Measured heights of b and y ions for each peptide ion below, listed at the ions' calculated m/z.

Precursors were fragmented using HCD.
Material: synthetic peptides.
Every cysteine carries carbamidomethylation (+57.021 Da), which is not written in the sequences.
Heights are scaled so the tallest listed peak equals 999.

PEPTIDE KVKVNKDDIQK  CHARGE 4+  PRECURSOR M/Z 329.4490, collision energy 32
147.113 <999> = y(1)
228.171 <698> = b(2)
275.171 <470> = y(2)
349.240 <49> = b(6)++
363.208 <38> = y(9)+++
373.706 <79> = y(6)++
388.255 <321> = y(3)
390.228 <50> = b(10)+++
406.753 <105> = b(7)++
430.727 <156> = y(7)++
455.334 <43> = b(4)
464.267 <255> = b(8)++
480.261 <136> = y(8)++
503.282 <226> = y(4)
544.309 <184> = y(9)++
569.377 <255> = b(5)
618.309 <376> = y(5)
746.404 <148> = y(6)
812.499 <52> = b(7)
860.447 <156> = y(7)
959.516 <56> = y(8)

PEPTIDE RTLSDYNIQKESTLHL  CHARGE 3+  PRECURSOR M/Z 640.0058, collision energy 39
132.102 <43> = y(1)
242.150 <34> = y(4)++
269.161 <570> = y(2)
371.240 <73> = b(3)
382.245 <70> = y(3)
414.235 <17> = y(7)++
458.272 <56> = b(4)
482.248 <39> = b(8)++
483.293 <19> = y(4)
570.325 <68> = y(5)
573.299 <999> = b(5)
674.846 <27> = b(11)++
699.367 <64> = y(6)
736.362 <290> = b(6)
827.462 <104> = y(7)
850.405 <689> = b(7)
955.521 <23> = y(8)
963.489 <113> = b(8)
1091.548 <171> = b(9)

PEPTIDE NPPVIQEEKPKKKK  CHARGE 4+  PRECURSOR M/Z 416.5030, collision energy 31
147.113 <140> = y(1)
202.155 <7> = y(3)++
212.103 <93> = b(2)
275.208 <96> = y(2)
295.868 <19> = y(7)+++
309.156 <95> = b(3)
314.729 <65> = y(5)++
378.776 <112> = y(6)++
381.568 <16> = y(9)+++
403.303 <51> = y(3)
408.224 <367> = b(4)
419.263 <38> = y(10)+++
443.298 <138> = y(7)++
452.285 <57> = y(11)+++
484.636 <999> = y(12)+++
507.819 <280> = y(8)++
516.987 <176> = y(13)+++
521.308 <55> = b(5)
531.398 <14> = y(4)
571.848 <246> = y(9)++
628.390 <264> = y(10)++
677.924 <124> = y(11)++
726.451 <51> = y(12)++
756.545 <21> = y(6)
885.588 <18> = y(7)
1014.631 <21> = y(8)
1142.689 <4> = y(9)

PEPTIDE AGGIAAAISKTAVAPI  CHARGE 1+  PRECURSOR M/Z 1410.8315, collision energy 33
229.155 <55> = y(2)
299.171 <155> = b(4)
300.192 <18> = y(3)
370.208 <287> = b(5)
441.246 <600> = b(6)
512.283 <999> = b(7)
625.367 <337> = b(8)
699.440 <41> = y(7)
712.399 <126> = b(9)
786.472 <50> = y(8)
840.494 <69> = b(10)
941.541 <334> = b(11)
1012.579 <219> = b(12)
1111.647 <210> = b(13)
1182.684 <156> = b(14)

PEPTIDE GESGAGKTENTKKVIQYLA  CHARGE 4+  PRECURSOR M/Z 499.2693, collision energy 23
187.071 <47> = b(2)
203.139 <222> = y(2)
274.103 <9> = b(3)
366.202 <30> = y(3)
430.221 <14> = b(13)+++
436.250 <35> = y(11)+++
463.244 <24> = b(14)+++
494.261 <101> = y(4)
500.939 <41> = b(15)+++
543.625 <202> = b(16)+++
574.325 <22> = y(16)+++
580.781 <13> = b(12)++
597.979 <999> = b(17)+++
603.335 <29> = y(17)+++
607.345 <34> = y(5)
635.674 <163> = b(18)+++
653.872 <14> = y(11)++
694.362 <24> = b(14)++
750.904 <16> = b(15)++
814.934 <37> = b(16)++
896.465 <48> = b(17)++

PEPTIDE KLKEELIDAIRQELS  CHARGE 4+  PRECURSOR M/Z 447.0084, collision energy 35
106.050 <999> = y(1)
219.134 <81> = y(2)
242.186 <106> = b(2)
314.687 <20> = b(5)++
370.281 <47> = b(3)
371.229 <212> = b(6)++
427.771 <107> = b(7)++
437.266 <44> = b(11)+++
479.952 <90> = b(12)+++
485.284 <154> = b(8)++
520.803 <44> = b(9)++
522.966 <49> = b(13)+++
628.366 <72> = b(5)
632.336 <25> = y(5)
655.396 <77> = b(11)++
719.425 <89> = b(12)++
741.451 <277> = b(6)
783.946 <234> = b(13)++
854.535 <31> = b(7)
969.562 <14> = b(8)
1040.599 <20> = b(9)
1153.683 <5> = b(10)